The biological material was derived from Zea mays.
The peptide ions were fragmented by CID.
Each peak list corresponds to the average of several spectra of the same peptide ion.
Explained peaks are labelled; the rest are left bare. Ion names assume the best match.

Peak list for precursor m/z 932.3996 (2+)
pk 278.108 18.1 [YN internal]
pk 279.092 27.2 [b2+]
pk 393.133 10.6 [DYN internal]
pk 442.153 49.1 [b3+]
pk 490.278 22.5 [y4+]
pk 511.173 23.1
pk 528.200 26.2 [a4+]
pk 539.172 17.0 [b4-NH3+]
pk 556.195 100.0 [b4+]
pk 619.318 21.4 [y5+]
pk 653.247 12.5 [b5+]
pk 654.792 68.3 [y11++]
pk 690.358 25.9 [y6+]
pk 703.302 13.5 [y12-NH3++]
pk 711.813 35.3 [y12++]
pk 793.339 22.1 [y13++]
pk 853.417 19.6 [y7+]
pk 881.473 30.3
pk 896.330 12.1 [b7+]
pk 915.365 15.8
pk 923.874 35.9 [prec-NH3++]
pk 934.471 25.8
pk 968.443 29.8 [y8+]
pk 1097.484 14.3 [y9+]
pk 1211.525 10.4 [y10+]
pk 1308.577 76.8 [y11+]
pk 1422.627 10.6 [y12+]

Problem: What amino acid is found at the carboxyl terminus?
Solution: Lysine, written K.

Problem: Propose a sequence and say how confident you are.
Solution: YDYNPNEDYAETELK
Conf.: 0.99

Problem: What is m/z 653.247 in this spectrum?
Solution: The ion b5+ gives the peak at m/z 653.247; it corresponds to the first 5 residues (YDYNP), charge 1+.

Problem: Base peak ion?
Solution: The peak at m/z 556.195 is assigned to b4+, which represents the first 4 residues (YDYN), charge 1+.